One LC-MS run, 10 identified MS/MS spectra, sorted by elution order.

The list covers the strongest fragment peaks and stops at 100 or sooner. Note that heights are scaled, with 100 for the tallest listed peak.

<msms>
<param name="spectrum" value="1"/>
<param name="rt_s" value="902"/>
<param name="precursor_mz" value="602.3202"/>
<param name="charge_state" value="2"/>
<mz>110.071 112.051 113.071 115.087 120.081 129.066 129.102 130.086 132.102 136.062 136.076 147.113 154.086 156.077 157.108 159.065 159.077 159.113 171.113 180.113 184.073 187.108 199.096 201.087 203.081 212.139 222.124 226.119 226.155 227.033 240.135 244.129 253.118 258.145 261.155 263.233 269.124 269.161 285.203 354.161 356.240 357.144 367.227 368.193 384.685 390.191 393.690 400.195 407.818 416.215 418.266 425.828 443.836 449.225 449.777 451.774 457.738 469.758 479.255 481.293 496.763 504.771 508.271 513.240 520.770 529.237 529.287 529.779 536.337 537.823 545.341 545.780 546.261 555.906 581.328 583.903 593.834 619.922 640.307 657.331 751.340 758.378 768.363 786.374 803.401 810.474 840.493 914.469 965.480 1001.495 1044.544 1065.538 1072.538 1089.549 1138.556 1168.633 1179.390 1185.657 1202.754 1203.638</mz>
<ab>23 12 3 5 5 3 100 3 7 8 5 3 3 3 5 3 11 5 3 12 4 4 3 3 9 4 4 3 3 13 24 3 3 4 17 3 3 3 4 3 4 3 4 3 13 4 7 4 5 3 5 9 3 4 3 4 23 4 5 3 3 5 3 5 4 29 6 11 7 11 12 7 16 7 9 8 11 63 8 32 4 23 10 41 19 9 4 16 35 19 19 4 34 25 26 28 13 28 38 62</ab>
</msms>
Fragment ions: 132.102 = y1+, 418.266 = y4+, 400.195 = b3+, 529.237 = b4+, 657.331 = b5+, 786.374 = b6+, 393.690 = b6++, 914.469 = b7+, 457.738 = b7++, 1001.495 = b8+, 1072.538 = b9+, 269.124 = b2-NH3+, 640.307 = b5-NH3+, 768.363 = b6-H2O+, 384.685 = b6-H2O++, 449.225 = b7-NH3++, 758.378 = a6+, 1044.544 = a9+, 1203.638 = precursor+, 416.215 = int(EKSA)
Best hit: RENEKEKSAL
Confidence: confident
Molecular formula: C49H86N16O19 | Explained intensity: 31% | Taxon: Homo sapiens

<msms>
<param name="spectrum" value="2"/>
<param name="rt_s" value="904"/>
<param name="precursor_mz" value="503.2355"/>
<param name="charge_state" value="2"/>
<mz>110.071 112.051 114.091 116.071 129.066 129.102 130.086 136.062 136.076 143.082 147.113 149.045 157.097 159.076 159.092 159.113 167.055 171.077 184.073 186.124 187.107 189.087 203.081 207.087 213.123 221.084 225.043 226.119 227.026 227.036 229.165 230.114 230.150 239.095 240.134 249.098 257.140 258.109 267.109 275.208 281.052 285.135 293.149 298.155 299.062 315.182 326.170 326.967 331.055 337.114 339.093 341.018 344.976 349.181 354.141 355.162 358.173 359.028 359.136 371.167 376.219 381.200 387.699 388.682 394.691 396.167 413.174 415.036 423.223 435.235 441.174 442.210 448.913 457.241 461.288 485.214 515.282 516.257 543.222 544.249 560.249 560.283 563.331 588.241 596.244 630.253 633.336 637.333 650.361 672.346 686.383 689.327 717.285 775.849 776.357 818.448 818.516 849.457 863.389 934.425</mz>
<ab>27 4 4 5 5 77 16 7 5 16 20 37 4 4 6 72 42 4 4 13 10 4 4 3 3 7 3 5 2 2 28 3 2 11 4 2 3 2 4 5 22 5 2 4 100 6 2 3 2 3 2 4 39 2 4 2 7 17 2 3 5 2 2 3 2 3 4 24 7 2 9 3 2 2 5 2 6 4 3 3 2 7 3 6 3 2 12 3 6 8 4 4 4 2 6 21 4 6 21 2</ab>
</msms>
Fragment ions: 147.113 = y1+, 423.223 = y3+, 560.283 = y4+, 689.327 = y5+, 776.357 = y6+, 388.682 = y6++, 863.389 = y7+, 934.425 = y8+, 143.082 = b2+, 230.114 = b3+, 129.102 = y1-H2O+, 130.086 = y1-NH3+, 110.071 = immonium H
Best hit: AASSEHFEK
Confidence: probable
Molecular formula: C43H64N12O16 | Explained intensity: 23% | Taxon: Homo sapiens

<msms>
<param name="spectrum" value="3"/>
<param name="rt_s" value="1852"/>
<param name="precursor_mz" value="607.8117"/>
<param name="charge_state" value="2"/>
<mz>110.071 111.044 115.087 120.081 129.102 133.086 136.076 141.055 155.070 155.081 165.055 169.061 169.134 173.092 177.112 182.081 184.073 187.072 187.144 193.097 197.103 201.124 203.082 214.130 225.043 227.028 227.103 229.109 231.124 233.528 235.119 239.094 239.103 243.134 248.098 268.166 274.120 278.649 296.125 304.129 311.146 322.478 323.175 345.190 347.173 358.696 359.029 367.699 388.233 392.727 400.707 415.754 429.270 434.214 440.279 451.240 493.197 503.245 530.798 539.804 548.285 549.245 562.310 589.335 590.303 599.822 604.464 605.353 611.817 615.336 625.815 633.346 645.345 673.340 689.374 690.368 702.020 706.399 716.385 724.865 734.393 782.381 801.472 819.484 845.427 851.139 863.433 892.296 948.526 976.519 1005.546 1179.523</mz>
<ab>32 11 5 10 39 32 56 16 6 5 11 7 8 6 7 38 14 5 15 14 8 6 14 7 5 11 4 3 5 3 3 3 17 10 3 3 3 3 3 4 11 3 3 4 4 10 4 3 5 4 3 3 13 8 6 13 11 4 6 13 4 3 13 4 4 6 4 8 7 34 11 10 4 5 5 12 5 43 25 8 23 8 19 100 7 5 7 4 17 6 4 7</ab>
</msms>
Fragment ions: 182.081 = y1+, 239.103 = y2+, 214.130 = b2+, 434.214 = b4+, 562.310 = b5+, 633.346 = b6+, 734.393 = b7+, 367.699 = b7++, 976.519 = b9+, 197.103 = b2-NH3+, 615.336 = b6-H2O+, 716.385 = b7-H2O+, 358.696 = b7-H2O++, 605.353 = a6+, 706.399 = a7+, 948.526 = a9+, 136.076 = immonium Y
Best hit: GRYGKATIEGY
Confidence: probable
Other contenders: GRYGKATEIGY [unlikely]
Molecular formula: C54H83N15O17 | Explained intensity: 33% | Taxon: Homo sapiens

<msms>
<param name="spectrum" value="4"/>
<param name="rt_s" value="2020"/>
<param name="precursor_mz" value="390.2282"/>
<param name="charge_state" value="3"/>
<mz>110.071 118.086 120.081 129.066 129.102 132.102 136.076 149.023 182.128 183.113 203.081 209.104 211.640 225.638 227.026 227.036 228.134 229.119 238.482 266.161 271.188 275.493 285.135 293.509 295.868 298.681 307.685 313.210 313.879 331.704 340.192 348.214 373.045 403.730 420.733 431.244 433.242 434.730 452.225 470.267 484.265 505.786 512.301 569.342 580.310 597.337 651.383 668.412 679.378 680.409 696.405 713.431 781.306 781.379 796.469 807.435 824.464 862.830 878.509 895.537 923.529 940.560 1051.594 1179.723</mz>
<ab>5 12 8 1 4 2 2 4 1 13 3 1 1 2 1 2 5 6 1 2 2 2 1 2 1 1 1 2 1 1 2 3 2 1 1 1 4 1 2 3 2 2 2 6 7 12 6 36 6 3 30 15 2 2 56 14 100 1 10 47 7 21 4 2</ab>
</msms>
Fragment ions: 118.086 = y1+, 313.210 = b2+, 225.638 = b3++, 597.337 = b4+, 696.405 = b5+, 824.464 = b6+, 923.529 = b7+, 1051.594 = b8+, 228.134 = y2-H2O+, 229.119 = y2-NH3+, 433.242 = b3-NH3+, 580.310 = b4-NH3+, 679.378 = b5-NH3+, 340.192 = b5-NH3++, 807.435 = b6-NH3+, 403.730 = b6-H2O++, 569.342 = a4+, 668.412 = a5+, 796.469 = a6+, 895.537 = a7+, 285.135 = int(HF), 110.071 = immonium H, 120.081 = immonium F
Best hit: RRHFVQVQV
Confidence: confident
Molecular formula: C52H85N19O12 | Explained intensity: 74% | Taxon: Homo sapiens

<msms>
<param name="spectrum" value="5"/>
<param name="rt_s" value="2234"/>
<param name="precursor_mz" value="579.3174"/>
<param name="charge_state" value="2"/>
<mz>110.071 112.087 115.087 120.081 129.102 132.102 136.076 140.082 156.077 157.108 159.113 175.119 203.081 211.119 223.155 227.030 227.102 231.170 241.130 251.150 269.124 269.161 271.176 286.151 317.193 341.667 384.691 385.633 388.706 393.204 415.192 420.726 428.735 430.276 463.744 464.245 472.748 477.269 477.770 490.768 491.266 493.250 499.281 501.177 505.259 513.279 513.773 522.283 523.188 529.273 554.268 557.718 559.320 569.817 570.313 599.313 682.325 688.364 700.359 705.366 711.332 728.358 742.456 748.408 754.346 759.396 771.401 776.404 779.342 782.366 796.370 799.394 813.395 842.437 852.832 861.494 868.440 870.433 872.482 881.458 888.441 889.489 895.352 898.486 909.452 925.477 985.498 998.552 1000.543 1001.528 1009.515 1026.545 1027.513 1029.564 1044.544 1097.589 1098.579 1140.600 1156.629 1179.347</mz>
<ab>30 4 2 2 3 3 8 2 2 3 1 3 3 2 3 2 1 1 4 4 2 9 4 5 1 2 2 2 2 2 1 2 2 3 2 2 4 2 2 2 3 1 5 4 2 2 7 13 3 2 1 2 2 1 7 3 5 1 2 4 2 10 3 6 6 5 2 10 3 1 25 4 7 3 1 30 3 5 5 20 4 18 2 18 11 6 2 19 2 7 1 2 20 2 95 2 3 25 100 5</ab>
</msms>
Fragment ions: 132.102 = y1+, 430.276 = y4+, 559.320 = y5+, 688.364 = y6+, 759.396 = y7+, 872.482 = y8+, 1001.528 = y9+, 286.151 = b2+, 599.313 = b5+, 728.358 = b6+, 799.394 = b7+, 870.433 = b8+, 513.773 = b9++, 271.176 = y2-NH3+, 269.124 = b2-NH3+, 711.332 = b6-NH3+, 782.366 = b7-NH3+, 1009.515 = b9-NH3+, 505.259 = b9-NH3++, 700.359 = a6+, 771.401 = a7+, 842.437 = a8+, 570.313 = precursor-H2O++, 112.087 = immonium R-NH3
Best hit: RELAEEAARL
Confidence: probable
Molecular formula: C48H84N16O17 | Explained intensity: 13% | Taxon: Homo sapiens

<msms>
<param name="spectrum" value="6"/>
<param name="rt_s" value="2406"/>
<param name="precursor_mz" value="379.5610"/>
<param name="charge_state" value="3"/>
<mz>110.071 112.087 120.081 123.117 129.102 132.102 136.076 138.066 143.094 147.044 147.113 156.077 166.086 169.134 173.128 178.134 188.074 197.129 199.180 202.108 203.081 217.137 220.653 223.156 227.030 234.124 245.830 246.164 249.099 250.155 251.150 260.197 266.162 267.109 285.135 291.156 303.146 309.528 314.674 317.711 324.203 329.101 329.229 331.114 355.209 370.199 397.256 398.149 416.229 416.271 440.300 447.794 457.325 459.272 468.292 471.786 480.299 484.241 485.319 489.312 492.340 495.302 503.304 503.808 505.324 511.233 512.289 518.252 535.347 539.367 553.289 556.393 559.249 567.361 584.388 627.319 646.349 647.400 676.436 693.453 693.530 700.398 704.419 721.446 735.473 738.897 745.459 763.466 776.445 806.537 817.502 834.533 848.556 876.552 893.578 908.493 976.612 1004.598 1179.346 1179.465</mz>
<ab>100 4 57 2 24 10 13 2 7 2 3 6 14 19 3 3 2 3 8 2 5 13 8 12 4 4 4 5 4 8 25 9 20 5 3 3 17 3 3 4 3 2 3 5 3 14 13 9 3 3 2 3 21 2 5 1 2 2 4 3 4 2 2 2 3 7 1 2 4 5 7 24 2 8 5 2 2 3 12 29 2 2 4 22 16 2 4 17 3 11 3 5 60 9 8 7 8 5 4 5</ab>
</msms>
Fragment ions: 166.086 = y1+, 303.146 = y2+, 416.229 = y3+, 553.289 = y4+, 485.319 = b4+, 584.388 = b5+, 721.446 = b6+, 834.533 = b7+, 285.135 = y2-H2O+, 355.209 = b3-NH3+, 468.292 = b4-NH3+, 567.361 = b5-NH3+, 704.419 = b6-NH3+, 817.502 = b7-NH3+, 457.325 = a4+, 556.393 = a5+, 693.453 = a6+, 806.537 = a7+, 110.071 = immonium H, 112.087 = immonium R-NH3, 120.081 = immonium F
Best hit: KRSLVHLHF
Confidence: confident
Molecular formula: C53H85N17O11 | Explained intensity: 40% | Taxon: Homo sapiens

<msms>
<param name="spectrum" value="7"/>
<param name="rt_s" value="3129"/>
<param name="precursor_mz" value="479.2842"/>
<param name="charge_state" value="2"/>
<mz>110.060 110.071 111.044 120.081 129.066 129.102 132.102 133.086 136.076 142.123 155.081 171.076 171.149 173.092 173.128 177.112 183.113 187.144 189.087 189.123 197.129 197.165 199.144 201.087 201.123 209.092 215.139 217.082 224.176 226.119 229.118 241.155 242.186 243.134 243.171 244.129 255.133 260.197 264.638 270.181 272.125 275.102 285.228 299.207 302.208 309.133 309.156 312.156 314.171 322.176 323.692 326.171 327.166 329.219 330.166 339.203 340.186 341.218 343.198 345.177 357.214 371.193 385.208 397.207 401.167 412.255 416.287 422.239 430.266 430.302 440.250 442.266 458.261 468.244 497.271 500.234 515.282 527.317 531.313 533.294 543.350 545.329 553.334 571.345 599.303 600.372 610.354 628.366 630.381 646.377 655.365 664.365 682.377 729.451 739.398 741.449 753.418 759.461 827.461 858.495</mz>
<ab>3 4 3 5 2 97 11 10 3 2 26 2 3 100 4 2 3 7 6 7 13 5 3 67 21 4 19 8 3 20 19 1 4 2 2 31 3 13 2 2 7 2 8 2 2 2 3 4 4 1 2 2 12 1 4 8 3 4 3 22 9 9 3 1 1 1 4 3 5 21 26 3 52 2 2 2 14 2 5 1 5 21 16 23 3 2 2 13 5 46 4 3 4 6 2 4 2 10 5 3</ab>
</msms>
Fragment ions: 132.102 = y1+, 260.197 = y2+, 416.287 = y4+, 531.313 = y5+, 630.381 = y6+, 729.451 = y7+, 858.495 = y8+, 229.118 = b2+, 599.303 = b6+, 242.186 = y2-H2O+, 243.171 = y2-NH3+, 201.123 = a2+
Best hit: VEVVDGVKL
Confidence: probable
Molecular formula: C43H76N10O14 | Explained intensity: 10% | Taxon: Homo sapiens
Further peaks fit a co-eluting peptide: AEITDKLGL (2+), giving 189.123 = y2+, 201.087 = b2+, 302.208 = y3+, 314.171 = b3+, 430.302 = y4+, 545.329 = y5+, 646.377 = y6+, 759.461 = y7+

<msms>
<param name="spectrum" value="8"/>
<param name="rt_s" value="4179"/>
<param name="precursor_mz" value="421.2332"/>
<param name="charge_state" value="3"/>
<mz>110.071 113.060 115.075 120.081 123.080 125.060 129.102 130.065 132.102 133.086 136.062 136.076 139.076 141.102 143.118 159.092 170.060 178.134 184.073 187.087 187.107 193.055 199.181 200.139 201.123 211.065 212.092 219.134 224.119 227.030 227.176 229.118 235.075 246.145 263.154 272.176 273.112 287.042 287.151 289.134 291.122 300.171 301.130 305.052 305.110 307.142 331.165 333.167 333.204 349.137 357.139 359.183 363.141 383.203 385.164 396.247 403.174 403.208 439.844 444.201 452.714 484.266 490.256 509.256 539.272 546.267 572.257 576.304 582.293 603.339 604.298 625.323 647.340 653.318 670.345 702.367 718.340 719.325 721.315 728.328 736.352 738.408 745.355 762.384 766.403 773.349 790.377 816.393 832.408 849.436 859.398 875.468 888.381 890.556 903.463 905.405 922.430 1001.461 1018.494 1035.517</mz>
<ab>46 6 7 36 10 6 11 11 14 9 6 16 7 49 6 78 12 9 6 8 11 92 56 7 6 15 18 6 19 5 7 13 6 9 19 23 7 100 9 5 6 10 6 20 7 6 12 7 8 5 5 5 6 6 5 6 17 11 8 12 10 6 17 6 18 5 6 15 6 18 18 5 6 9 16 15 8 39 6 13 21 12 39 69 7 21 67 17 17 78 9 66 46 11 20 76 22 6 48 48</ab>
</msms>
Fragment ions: 132.102 = y1+, 246.145 = y2+, 383.203 = y3+, 546.267 = y4+, 702.367 = y5+, 849.436 = y6+, 1035.517 = y7+, 227.176 = b2+, 229.118 = y2-NH3+, 832.408 = y6-NH3+, 1018.494 = y7-NH3+, 199.181 = a2+, 490.256 = int(WFR), 603.339 = int(LWFR), 604.298 = int(FRYH), 653.318 = int(WFRY), 110.071 = immonium H, 120.081 = immonium F, 136.076 = immonium Y, 159.092 = immonium W
Best hit: LLWFRYHNL
Confidence: confident
Molecular formula: C63H88N16O12 | Explained intensity: 29%

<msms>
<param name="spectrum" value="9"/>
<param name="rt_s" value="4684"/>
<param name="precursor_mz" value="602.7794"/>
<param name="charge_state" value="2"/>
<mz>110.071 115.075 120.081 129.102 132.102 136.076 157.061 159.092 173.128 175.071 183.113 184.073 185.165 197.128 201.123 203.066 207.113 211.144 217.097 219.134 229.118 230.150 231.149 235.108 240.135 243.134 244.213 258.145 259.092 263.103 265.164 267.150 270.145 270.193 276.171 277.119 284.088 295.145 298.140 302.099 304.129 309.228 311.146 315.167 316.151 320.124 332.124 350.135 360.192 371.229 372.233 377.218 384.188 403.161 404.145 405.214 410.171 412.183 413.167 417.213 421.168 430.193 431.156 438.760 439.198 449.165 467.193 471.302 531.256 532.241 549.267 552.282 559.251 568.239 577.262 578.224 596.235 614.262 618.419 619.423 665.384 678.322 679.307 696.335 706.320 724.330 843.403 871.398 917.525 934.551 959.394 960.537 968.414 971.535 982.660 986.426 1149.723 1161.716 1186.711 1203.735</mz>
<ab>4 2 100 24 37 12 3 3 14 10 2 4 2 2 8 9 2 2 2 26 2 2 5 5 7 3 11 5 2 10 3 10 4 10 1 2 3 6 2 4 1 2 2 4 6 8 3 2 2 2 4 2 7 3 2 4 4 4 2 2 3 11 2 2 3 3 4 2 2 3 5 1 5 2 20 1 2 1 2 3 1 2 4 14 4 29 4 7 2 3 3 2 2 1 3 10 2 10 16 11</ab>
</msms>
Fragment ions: 132.102 = y1+, 219.134 = y2+, 258.145 = b2+, 315.167 = b3+, 430.193 = b4+, 577.262 = b5+, 724.330 = b6+, 871.398 = b7+, 986.426 = b8+, 201.123 = y2-H2O+, 316.151 = y3-H2O+, 240.135 = b2-H2O+, 298.140 = b3-NH3+, 412.183 = b4-H2O+, 413.167 = b4-NH3+, 559.251 = b5-H2O+, 706.320 = b6-H2O+, 968.414 = b8-H2O+, 230.150 = a2+, 549.267 = a5+, 696.335 = a6+, 843.403 = a7+, 175.071 = int(DS-CO), 203.066 = int(DS), 235.108 = int(DF-CO), 263.103 = int(DF), 267.150 = int(FF-CO), 284.088 = int(EGD-H2O), 295.145 = int(FF), 302.099 = int(EGD), 320.124 = int(GDF), 332.124 = int(FDS-H2O), 350.135 = int(FDS), 410.171 = int(DFF), 449.165 = int(EGDF), 467.193 = int(GDFF), 120.081 = immonium F
Best hit: KEGDFFFDSL
Confidence: confident
Molecular formula: C57H77N11O18 | Explained intensity: 62% | Taxon: Homo sapiens

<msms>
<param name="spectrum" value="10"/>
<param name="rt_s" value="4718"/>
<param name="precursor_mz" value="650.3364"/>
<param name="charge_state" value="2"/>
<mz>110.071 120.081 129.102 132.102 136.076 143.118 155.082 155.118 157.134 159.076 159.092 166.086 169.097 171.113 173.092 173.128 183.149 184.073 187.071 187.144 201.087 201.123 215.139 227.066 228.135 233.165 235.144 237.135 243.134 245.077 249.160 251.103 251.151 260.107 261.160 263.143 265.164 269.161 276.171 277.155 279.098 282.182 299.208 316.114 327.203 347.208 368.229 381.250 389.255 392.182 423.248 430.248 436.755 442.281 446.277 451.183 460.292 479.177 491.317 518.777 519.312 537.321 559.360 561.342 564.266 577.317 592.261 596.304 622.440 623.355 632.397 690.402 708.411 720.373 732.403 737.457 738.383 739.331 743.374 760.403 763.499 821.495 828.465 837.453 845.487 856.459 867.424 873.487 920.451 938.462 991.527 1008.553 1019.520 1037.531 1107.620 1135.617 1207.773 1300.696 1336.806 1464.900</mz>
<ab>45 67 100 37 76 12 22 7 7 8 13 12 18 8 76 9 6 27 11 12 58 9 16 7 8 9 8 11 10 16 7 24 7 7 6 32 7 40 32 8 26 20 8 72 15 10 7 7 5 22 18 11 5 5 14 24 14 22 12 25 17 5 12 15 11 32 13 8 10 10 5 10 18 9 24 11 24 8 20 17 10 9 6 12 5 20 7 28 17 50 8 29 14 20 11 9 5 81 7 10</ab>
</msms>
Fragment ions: 132.102 = y1+, 263.143 = y2+, 561.342 = y5+, 708.411 = y6+, 821.495 = y7+, 201.087 = b2+, 316.114 = b3+, 479.177 = b4+, 592.261 = b5+, 739.331 = b6+, 867.424 = b7+, 938.462 = b8+, 1037.531 = b9+, 920.451 = b8-H2O+, 1019.520 = b9-H2O+, 173.092 = a2+, 451.183 = a4+, 564.266 = a5+, 299.208 = int(KAV), 347.208 = int(FKA), 389.255 = int(IFK), 392.182 = int(DYI), 430.248 = int(KAVM), 446.277 = int(FKAV), 460.292 = int(IFKA), 120.081 = immonium F, 136.076 = immonium Y
Best hit: AEDYIFKAVML
Confidence: confident
Molecular formula: C61H94N12O17S | Explained intensity: 39% | Taxon: Homo sapiens

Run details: The sample is from Homo sapiens. Experimental condition: material: lung tumor tissue; clinical group: non-small cell lung carcinoma; extract: MHC class I immunoprecipitation (W6/32), eluted peptides. Measurement was carried out with no protease digestion. Spectrometer: orbitrap.